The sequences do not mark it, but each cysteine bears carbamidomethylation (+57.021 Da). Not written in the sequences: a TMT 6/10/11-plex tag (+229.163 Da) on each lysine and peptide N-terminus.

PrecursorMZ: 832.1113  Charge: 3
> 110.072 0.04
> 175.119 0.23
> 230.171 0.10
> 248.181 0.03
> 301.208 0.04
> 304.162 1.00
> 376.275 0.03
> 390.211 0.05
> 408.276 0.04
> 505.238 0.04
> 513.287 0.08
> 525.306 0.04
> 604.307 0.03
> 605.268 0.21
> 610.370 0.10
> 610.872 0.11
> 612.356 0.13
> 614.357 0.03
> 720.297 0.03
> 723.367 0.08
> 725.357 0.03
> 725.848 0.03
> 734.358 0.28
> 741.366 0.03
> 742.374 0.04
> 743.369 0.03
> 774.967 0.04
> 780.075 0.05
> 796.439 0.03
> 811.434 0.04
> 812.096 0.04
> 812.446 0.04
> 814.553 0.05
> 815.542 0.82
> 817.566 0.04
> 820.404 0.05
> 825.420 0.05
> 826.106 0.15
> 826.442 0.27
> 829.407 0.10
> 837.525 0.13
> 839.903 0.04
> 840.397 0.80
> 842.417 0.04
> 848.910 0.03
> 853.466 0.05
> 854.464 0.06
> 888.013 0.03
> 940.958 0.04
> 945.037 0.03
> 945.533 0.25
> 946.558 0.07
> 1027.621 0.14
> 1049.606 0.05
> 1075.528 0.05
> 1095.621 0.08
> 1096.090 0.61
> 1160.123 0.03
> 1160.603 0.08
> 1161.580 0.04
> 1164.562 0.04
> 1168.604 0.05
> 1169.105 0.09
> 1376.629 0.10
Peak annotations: y1 +R 175.119, y2 +E 304.162, y4 +WD 605.268, y5 +D 720.297, y10++ 723.367, y12++ +PD 829.407, b3 +IKD[Cation:Na] 837.525, b5 +PD 1049.606, b5++ 525.306, b8++ +AAK 774.967, b10++ +PE 888.013, b11++ +D 945.533, b13++ +WD 1096.090, b14++ +E 1160.603, y12-H2O++ 820.404, parent-H2O+++ 826.106, parent-NH3+++ 826.442, cleaved tag 230.171
Hits:
1. IKDPDAAKPEDWDER plus a sodium ion in place of a proton (+21.982 Da), site not determined - 90%
Source protein: Calreticulin (Calr, P18418)

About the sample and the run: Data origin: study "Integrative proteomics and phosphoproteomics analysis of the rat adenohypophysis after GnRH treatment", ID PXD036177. Biological source: Rattus norvegicus. Recorded for this sample: material: adenohypophysis; multiplexed conditions: negative control and GnRH (gonadorelin) treated. Digestion enzyme: trypsin. The spectra come from Q Exactive HF, and fragmentation was by HCD.